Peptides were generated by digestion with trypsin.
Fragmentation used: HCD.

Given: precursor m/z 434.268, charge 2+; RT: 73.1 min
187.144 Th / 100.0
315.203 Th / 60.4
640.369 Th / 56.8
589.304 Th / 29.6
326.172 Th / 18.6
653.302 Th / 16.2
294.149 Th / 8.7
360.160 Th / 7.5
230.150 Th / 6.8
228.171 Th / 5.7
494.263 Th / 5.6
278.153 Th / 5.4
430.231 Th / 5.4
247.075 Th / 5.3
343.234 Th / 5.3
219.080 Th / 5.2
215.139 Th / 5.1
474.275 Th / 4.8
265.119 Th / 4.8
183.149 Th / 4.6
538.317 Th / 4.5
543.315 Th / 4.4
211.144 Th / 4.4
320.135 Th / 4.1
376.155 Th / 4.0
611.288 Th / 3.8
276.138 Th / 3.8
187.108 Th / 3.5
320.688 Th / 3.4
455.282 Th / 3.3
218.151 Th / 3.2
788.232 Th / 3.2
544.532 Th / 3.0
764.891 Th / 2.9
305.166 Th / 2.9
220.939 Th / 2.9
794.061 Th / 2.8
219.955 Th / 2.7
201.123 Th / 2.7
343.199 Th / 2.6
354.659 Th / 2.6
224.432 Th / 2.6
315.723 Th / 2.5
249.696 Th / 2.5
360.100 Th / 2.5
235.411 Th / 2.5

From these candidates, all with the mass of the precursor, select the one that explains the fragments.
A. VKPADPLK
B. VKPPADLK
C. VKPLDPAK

(C)
The b and y ion matches total 4 for A, 4 for B and 7 for C.

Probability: 0.99
Identified fragments:
y(2)-NH3	201.123
b(2)-NH3	211.144
y(2)	218.151
b(2)	228.171
y(3)	315.203
y(6)^2	320.688
int(PLD)	326.172
y(4)	430.231
int(PLDPA)	494.263
y(5)	543.315
y(6)	640.369